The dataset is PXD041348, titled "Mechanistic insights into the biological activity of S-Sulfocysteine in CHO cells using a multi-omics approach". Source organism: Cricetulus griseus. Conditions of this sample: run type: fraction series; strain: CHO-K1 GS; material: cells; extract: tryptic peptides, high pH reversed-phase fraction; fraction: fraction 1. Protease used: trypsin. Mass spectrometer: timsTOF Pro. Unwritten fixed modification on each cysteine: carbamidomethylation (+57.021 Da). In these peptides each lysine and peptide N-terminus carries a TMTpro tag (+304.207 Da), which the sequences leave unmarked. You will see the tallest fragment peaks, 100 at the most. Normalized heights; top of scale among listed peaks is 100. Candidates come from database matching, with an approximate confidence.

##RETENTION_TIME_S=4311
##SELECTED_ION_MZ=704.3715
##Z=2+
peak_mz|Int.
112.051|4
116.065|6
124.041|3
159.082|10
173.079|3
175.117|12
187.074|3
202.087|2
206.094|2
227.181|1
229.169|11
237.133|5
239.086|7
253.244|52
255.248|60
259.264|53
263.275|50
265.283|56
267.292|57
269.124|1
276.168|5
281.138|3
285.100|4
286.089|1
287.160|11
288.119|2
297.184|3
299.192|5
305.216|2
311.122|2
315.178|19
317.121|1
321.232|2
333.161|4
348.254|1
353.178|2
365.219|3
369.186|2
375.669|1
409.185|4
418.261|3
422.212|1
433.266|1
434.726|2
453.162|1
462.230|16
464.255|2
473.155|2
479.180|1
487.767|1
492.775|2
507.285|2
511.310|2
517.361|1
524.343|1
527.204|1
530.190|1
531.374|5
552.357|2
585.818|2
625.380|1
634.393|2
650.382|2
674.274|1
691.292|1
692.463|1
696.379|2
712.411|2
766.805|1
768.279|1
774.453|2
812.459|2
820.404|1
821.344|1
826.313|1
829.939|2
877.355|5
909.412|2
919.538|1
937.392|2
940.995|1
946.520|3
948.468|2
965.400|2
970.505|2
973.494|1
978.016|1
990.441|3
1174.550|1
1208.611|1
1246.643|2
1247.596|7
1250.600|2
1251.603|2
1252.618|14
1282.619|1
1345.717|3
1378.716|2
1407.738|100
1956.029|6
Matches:
1. LLGENDGETR (prob. 90%)
Theoretical neutral mass: 1406.7326 Da | Mass error: -3.0 ppm | Bond coverage: 6 of 9
Peak assignments:
175.117: y1
276.168: y2
462.230: y4
531.374: b2
674.274: y6-NH3
691.292: y6
877.355: y8
946.520: b6
990.441: y9